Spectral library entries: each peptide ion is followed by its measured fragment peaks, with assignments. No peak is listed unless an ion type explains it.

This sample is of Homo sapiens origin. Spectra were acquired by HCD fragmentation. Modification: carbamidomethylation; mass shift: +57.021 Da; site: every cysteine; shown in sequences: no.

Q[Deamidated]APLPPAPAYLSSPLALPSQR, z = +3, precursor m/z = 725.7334
136.076 28 (Imm-Y)
169.098 4 (int(AP))
173.093 4 (a2)
175.120 8 (y1)
183.077 3 (b2-H2O)
183.150 41 (int(PL-CO))
195.114 4 (int(PP))
201.088 16 (b2)
211.144 27 (int(PL))
244.136 4 (y4^2)
266.151 22 (int(PPA))
280.130 29 (b3-H2O)
282.182 17 (int(APL))
298.141 16 (b3)
332.161 5 (int(PAY))
390.209 5 (y3)
393.215 4 (b4-H2O)
411.228 4 (b4)
434.240 16 (int(PPAPA))
441.264 6 (y8^2)
470.239 6 (y4-NH3)
487.264 100 (y4)
500.250 5 (int(PAPAY))
597.308 16 (int(PPAPAY))
600.349 40 (y5)
671.382 63 (y6)
784.469 13 (y7)
844.457 7 (b9)
881.525 78 (y8)
882.991 21 (y17^2)
968.551 6 (y9)
1055.584 16 (y10)
Assignment confidence: 99%

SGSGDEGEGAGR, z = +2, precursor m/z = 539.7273
117.067 9 (a2)
145.062 33 (b2)
175.120 3 (y1)
186.089 5 (int(GAG))
187.073 8 (int(EG))
204.099 4 (a3)
214.084 8 (b3-H2O)
232.094 11 (b3)
232.142 16 (y2)
242.080 4 (int(SGD-H2O))
245.079 4 (int(DE))
260.089 12 (int(SGD))
271.105 10 (b4-H2O)
302.099 3 (int(GDE))
303.180 9 (y3)
317.111 4 (int(GSGD))
360.202 50 (y4)
386.135 17 (b5-H2O)
389.134 3 (int(SGDE))
404.143 11 (b5)
458.696 9 (y10-H2O^2)
467.699 7 (y10^2)
487.205 13 (y11-H2O^2)
489.246 18 (y5)
515.177 5 (b6-H2O)
530.719 14 (p-H2O^2)
546.267 100 (y6)
657.297 11 (y7-H2O)
675.311 58 (y7)
790.338 28 (y8)
829.348 4 (y9-H2O)
847.359 52 (y9)
934.393 24 (y10)
Assignment confidence: 99%

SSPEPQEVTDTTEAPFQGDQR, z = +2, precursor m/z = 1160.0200
175.119 8 (y1)
226.119 25 (int(PQ))
227.103 13 (int(PE))
303.179 48 (y2)
355.160 38 (int(EPQ))
454.232 15 (int(PQEV))
475.227 11 (y4)
670.306 9 (int(PQEVTD))
847.406 100 (y7)
918.442 43 (y8)
951.444 12 (y17-NH3^2)
959.942 77 (y17^2)
1047.472 16 (y9)
1072.993 31 (y19^2)
1148.530 25 (y10)
1249.601 21 (y11)
1364.591 25 (y12)
1465.651 56 (y13)
1564.732 13 (y14)
Assignment confidence: 99%

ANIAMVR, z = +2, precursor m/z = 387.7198
157.134 4 (int(IA-CO))
158.093 7 (a2)
169.062 27 (b2-NH3)
175.090 1 (int(AM-CO))
175.120 35 (y1)
185.130 3 (int(IA))
186.088 64 (b2)
203.086 6 (int(AM))
203.123 6 (int(MV-CO))
231.118 4 (int(MV))
257.162 13 (y2-NH3)
271.179 2 (a3)
274.189 9 (y2)
282.146 5 (b3-NH3)
299.173 7 (b3)
316.170 1 (int(IAM))
353.185 4 (b4-NH3)
405.230 58 (y3)
459.238 5 (y4-NH3)
476.268 100 (y4)
589.352 45 (y5)
686.370 1 (y6-NH3)
703.397 3 (y6)
Assignment confidence: 99%